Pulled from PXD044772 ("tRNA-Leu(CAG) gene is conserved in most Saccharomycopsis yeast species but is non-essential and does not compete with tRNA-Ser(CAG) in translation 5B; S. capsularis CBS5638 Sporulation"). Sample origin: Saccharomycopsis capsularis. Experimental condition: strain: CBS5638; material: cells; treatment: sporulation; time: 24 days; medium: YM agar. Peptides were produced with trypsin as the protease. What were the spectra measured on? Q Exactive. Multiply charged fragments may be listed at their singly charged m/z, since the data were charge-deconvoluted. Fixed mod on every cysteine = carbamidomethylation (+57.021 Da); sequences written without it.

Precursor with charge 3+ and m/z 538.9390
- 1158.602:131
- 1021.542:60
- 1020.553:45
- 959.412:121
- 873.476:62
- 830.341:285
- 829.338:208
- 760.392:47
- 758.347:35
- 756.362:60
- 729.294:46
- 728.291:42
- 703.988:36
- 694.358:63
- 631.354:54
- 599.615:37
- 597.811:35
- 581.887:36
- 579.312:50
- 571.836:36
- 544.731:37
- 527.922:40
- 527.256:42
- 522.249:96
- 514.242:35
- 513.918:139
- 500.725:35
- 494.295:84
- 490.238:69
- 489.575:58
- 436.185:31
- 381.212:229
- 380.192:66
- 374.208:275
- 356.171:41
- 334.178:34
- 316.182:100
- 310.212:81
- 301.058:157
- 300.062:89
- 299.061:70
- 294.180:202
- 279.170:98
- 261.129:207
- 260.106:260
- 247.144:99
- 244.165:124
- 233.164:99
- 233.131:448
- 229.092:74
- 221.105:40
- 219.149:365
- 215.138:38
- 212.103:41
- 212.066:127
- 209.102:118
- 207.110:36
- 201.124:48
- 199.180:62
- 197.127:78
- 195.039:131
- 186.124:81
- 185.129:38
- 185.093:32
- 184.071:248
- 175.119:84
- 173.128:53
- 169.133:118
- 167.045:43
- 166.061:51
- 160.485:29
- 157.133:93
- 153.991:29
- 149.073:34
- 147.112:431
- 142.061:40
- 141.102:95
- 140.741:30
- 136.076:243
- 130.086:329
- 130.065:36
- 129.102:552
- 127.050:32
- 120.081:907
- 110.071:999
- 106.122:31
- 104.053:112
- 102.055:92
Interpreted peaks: 110.071 is immonium H, 120.081 is immonium F, 129.102 is y1-H2O, 147.112 is y1, 130.086 is y1-NH3, 381.212 is y3, 294.180 is y2, 212.066 is b2-NH3, 316.182 is y5++, 102.055 is immonium E, 494.295 is y4, 229.092 is b2, 380.192 is int(LEH), 873.476 is y7, 631.354 is y5, 579.312 is y9++, 760.392 is y6, 1020.553 is y8, 527.256 is int(HFLE), 356.171 is int(AHF)
Proposed peptides: {"NNGTAHFLEHLSFK": "99%"}
PTMs: none
Molecular formula: C73H107N21O21
Calculated mass: 1613.7950 Da
Explained intensity: 42%
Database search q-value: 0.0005
Residues the ladder does not order: G3-A5